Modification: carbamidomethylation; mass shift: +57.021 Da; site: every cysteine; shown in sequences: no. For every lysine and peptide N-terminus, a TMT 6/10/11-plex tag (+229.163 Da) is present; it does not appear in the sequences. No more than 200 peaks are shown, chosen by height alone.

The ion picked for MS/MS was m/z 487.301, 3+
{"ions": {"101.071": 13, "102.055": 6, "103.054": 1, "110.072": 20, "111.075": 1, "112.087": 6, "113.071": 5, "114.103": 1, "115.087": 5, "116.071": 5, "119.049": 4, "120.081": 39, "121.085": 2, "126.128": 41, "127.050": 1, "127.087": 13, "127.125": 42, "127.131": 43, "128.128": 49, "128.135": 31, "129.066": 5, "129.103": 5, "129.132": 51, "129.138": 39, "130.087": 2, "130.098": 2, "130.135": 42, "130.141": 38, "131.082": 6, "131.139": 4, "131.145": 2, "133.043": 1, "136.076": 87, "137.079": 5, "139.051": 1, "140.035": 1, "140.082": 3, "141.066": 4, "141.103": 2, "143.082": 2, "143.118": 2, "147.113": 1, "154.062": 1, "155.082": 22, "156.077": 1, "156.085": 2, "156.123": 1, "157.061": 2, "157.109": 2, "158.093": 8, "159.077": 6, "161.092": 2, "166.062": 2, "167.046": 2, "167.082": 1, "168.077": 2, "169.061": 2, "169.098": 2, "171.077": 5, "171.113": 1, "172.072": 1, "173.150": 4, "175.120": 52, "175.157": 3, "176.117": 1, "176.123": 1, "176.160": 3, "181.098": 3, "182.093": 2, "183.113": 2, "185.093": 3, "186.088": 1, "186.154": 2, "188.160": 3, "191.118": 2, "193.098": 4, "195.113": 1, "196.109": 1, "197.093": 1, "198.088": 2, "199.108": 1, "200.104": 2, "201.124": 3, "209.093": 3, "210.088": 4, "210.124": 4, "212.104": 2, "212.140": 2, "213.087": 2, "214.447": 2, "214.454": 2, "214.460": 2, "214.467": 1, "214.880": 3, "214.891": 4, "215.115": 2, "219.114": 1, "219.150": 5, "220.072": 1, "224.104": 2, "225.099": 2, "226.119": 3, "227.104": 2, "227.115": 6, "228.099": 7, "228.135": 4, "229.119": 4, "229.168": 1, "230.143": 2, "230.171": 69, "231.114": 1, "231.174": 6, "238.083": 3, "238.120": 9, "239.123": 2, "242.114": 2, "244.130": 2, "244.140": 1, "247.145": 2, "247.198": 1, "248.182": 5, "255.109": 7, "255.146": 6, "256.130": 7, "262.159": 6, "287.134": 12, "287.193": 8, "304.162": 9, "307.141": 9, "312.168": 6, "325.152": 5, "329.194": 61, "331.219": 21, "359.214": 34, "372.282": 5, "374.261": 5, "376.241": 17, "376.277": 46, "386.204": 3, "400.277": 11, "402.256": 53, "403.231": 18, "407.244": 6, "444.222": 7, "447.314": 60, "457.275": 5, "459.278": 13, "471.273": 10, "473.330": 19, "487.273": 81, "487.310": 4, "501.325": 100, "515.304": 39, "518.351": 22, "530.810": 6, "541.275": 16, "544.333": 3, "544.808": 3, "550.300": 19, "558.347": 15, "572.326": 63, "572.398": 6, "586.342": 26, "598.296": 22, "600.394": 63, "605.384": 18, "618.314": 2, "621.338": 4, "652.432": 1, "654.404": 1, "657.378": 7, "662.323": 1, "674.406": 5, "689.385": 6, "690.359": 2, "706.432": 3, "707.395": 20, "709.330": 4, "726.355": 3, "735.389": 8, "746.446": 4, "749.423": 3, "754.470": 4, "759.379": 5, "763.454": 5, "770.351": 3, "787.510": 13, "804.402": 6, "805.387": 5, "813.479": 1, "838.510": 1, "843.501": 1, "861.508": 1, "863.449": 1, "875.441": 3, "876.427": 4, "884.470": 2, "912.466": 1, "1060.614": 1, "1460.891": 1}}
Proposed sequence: TAVVPGTSAAK
Confidence in the match: confident, 99%
Modified residues: only the fixed ones
Formula: C59[13C]8H116N14[15N]2O19
Calculated mass: 1458.8812 Da
Matched intensity: 43%
Bonds covered: 10 of 10
Protein: Armadillo repeat-containing X-linked protein 2 (ARMCX2, Q7L311)
Residues: 247-257
Species: Homo sapiens
Precursor neutral mass: 1458.881 Da
Peak labels: b3 501.33 | whole tag 230.17 | b4 600.39 | y2 447.31 | b2 402.26 | reporter ion 129.13 | reporter ion 128.13 | y1 376.28 | reporter ion 127.13 | reporter ion 130.14 | reporter ion 127.13 | reporter ion 126.13 | reporter ion 129.14 | reporter ion 130.14 | reporter ion 128.14 | y3 518.35 | b1 331.22 | a3 473.33 | y4 605.38 | int PGT-H2O 238.12 | int PGT 256.13 | a4 572.40 | whole tag 13C 231.17 | a2 374.26 | y6 763.45 | b6 754.47 | reporter ion 131.14 | y5 706.43 | int PGT-H2O 13C 239.12 | reporter ion 131.15

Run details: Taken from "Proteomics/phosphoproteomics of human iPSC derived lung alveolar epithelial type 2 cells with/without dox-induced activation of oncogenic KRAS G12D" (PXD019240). The analysed material came from Homo sapiens. Experimental condition: strain: iPSC line with NKX2-1 GFP and SFTPC tdTomato reporters; material: iPSC-derived alveolar epithelial type 2 cells; genotype: doxycycline-inducible KRAS G12D in AAVS1; extract: whole proteome; tmt mix: doxycycline vs vehicle. The proteins underwent trypsin digestion. Data acquired on Q Exactive HF-X. Where isotope peaks gave a fragment's charge, it was converted to its singly charged m/z.